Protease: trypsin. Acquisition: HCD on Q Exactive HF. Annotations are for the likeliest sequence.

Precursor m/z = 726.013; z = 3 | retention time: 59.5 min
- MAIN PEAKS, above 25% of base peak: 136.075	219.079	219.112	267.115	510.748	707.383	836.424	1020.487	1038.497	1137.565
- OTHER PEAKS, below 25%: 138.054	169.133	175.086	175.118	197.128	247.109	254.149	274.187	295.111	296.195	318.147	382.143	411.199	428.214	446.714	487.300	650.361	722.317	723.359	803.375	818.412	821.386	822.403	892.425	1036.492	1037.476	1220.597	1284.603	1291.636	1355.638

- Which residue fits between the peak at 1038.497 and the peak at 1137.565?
  Subtraction gives 99.068, which matches the residue mass of valine (V) (99.068).

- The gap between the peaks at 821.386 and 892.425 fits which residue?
  The peaks are 71.039 apart, matching alanine (A) with residue mass 71.037.

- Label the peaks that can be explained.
  175.12 is y1 +R; 274.19 is y2 +V; 487.30 is y4 +NV; 650.36 is y5 +Y; 707.38 is y6 +G; 836.42 is y7 +E; 1038.50 is y8 +W(ox); 1137.57 is y9 +V; 1284.60 is y10 +M(ox); 1355.64 is y11 +A; 295.11 is b2 +YM; 382.14 is b3 +S; 722.32 is b7; 821.39 is b8 +V; 892.43 is b9 +A; 818.41 is y7-H2O; 1020.49 is y8-H2O; 510.75 is y8-H2O++; 1220.60 is y10-CH4SO; 1291.64 is y11-CH4SO; 803.38 is b8-H2O; 267.12 is a2; 169.13 is PV-CO internal; 197.13 is PV internal; 219.08 is MS internal; 247.11 is M(ox)V internal; 254.15 is GPV internal; 296.20 is PVV internal; 318.15 is VAM(ox) internal; 136.08 is immonium Y

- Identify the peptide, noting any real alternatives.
  1. YMSSGPVVAM(ox)VW(ox)EGYNVVR (0.90)

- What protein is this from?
  Nucleoside diphosphate kinase, mitochondrial (NME4, O00746), residues 100 to 118.

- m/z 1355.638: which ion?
  At m/z 1355.638: y11, corresponding to the last 11 residues (AMVWEGYNVVR), charge 1+.